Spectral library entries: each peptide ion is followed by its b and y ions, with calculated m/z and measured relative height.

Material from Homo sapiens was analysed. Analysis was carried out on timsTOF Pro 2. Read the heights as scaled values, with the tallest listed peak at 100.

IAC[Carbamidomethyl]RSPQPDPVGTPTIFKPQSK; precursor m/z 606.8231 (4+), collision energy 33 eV
459.256 100 y4
501.260 58 b4
513.245 46 b9²⁺
523.306 86 y9²⁺
587.351 44 y5
700.401 58 y13²⁺
1045.604 64 y9
1203.673 50 y11

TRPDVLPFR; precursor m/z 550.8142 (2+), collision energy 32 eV
419.240 33 y3
470.236 100 b4
569.304 26 b5
631.393 59 y5
682.388 25 b6
746.420 12 y6
843.472 25 y7
926.509 25 b8

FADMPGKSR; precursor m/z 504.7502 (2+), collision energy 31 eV
219.113 6 b2
262.151 16 y2
334.140 49 b3
390.246 13 y3
447.267 24 y4
544.320 100 y5
562.233 23 b5
675.361 57 y6
790.388 39 y7
861.425 21 y8

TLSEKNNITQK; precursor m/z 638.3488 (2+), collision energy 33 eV
302.171 92 b3
717.389 96 y6
845.484 42 y7
974.527 100 y8
1001.526 85 b9
1061.559 81 y9

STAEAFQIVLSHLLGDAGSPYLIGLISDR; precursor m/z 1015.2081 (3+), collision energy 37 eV
377.178 35 y3
389.167 46 b4
460.204 22 b5
490.262 48 y4
573.830 100 y10²⁺
603.346 25 y5
607.272 48 b6
617.346 85 y11²⁺
642.833 37 b12²⁺
645.856 26 y12²⁺
660.367 49 y6
735.331 26 b7
738.888 10 y14²⁺
755.917 59 b14²⁺
767.399 33 y15²⁺
773.452 37 y7
784.428 26 b15²⁺
877.460 69 b17²⁺
886.536 35 y8
949.013 10 y18²⁺
949.486 11 b19²⁺
992.529 13 y19²⁺
1049.071 22 y20²⁺
1098.605 53 y21²⁺
1146.652 26 y10
1192.628 11 b23²⁺
1219.176 60 y23²⁺
1221.139 10 b24²⁺
1233.684 13 y11
1290.705 36 y12
1292.710 10 y24²⁺
1328.229 54 y25²⁺
1392.750 25 y26²⁺
1428.269 44 y27²⁺
1533.791 35 y15
1567.848 10 b15

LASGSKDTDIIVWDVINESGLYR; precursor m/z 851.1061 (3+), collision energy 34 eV
329.182 7 b4
338.182 20 y2
451.266 22 y3
494.751 100 b10²⁺
508.288 43 y4
525.783 31 y9²⁺
544.309 16 b6
551.293 41 b11²⁺
583.296 16 y10²⁺
595.320 72 y5
600.827 46 b12²⁺
676.336 7 y11²⁺
693.867 51 b13²⁺
724.362 35 y6
725.870 18 y12²⁺
751.380 75 b14²⁺
800.914 32 b15²⁺
838.405 75 y7
875.411 7 b9
951.489 41 y8
978.999 21 b18²⁺
988.495 53 b10
1050.558 19 y9
1101.579 34 b11
1165.585 25 y10
1189.100 23 b22²⁺
1200.647 35 b12
1351.664 16 y11
1450.733 26 y12
1501.753 19 b14

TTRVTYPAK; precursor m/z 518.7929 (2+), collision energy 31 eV
218.150 79 y2
315.203 28 y3
359.204 71 b3
458.272 69 b4
559.320 100 b5
579.314 24 y5
678.382 34 y6
722.383 63 b6
819.436 30 b7
890.473 40 b8

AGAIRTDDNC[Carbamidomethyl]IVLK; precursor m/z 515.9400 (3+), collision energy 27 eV
260.197 13 y2
359.265 40 y3
457.720 36 b9²⁺
472.349 100 y4
617.316 11 y10²⁺
632.380 47 y5
673.858 42 y11²⁺
709.377 26 y12²⁺
737.888 77 y13²⁺
746.423 12 y6
800.390 27 b8
914.433 42 b9
1077.525 24 y9

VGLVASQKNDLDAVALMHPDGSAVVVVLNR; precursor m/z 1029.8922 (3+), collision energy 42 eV
369.250 53 b4
402.246 25 y3
440.287 63 b5
563.317 96 b11²⁺
655.377 45 b7
681.878 20 y13²⁺
699.451 20 y6
741.402 47 b15²⁺
839.459 27 y16²⁺
931.993 20 b18²⁺
980.520 20 b19²⁺
1128.637 75 y11
1153.102 22 y22²⁺
1217.150 25 y23²⁺
1225.690 71 y12
1311.690 20 b13
1360.213 47 y26²⁺
1409.748 100 y27²⁺
1494.800 33 y29²⁺
1606.873 41 y15

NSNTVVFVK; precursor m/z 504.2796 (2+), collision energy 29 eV
246.181 60 y2
316.125 51 b3
393.250 52 y3
417.173 10 b4
492.318 72 y4
591.386 100 y5
615.310 13 b6
692.434 69 y6
806.477 40 y7
861.446 10 b8
893.509 60 y8